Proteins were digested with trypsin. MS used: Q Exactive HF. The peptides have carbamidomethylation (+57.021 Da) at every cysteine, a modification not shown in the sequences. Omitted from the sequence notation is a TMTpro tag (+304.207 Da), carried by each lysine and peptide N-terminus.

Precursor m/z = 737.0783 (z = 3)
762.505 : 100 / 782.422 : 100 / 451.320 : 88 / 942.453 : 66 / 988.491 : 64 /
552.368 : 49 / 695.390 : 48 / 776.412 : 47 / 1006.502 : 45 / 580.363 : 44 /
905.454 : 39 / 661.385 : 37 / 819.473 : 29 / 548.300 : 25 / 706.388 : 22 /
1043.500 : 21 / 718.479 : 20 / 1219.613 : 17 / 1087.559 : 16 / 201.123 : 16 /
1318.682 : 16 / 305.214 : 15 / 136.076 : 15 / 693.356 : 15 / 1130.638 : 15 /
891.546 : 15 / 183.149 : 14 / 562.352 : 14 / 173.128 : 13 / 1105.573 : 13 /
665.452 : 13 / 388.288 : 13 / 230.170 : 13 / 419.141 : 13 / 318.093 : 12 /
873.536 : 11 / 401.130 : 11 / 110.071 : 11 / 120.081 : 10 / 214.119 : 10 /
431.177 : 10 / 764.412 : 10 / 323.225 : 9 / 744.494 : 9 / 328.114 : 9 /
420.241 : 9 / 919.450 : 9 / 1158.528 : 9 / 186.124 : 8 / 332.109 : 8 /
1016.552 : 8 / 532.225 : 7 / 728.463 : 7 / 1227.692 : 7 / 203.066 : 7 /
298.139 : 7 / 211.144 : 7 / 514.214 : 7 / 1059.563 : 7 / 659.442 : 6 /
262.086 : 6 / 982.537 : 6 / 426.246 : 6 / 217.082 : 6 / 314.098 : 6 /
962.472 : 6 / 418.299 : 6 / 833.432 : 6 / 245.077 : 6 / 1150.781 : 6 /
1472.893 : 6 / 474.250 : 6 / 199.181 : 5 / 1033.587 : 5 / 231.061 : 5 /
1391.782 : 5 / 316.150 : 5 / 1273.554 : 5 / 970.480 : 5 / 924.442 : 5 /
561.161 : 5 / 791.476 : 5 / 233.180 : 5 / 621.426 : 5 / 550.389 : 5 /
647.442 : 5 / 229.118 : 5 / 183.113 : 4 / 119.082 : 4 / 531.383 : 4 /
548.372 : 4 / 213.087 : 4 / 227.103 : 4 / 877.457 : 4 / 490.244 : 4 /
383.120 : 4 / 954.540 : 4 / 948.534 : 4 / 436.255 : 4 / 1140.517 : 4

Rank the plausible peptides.
DQLDETVNVEPLTK (firm)

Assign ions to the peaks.
y1 451.320; y2 552.368; y3 665.452; y4 762.505; y5 891.546; b1 420.241; b2 548.300; b3 661.385; b4 776.412; b5 905.454; b6 1006.502; b7 1105.573; b8 1219.613; b9 1318.682; y3-H2O 647.442; y4-H2O 744.494; y5-H2O 873.536; b6-H2O 988.491; b7-H2O 1087.559; a5 877.457; internal-TV-CO 173.128; internal-TV-H2O 183.113; internal-PL-CO 183.149; internal-VN-CO 186.124; internal-TV 201.123; internal-PL 211.144; internal-VN 214.119; internal-DE-CO 217.082; internal-EP 227.103; internal-LD 229.118; internal-DE 245.077; whole tag 305.214